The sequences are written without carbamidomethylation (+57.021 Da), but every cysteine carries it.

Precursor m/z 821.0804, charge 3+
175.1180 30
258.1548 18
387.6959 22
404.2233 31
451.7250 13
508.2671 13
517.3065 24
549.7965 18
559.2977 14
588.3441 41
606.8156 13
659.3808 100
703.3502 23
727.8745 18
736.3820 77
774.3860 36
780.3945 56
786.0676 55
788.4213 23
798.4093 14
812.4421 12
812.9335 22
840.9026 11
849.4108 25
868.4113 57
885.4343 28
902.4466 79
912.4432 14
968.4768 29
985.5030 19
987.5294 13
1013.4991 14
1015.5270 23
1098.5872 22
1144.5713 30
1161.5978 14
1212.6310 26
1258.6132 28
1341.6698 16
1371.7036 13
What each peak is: nothing assigned
Proposed peptide: unassigned

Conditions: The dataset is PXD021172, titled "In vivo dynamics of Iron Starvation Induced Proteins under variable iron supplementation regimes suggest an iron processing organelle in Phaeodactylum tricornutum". The origin of the sample is Phaeodactylum tricornutum. The sample was digested using trypsin. Acquisition was done on Q Exactive Plus.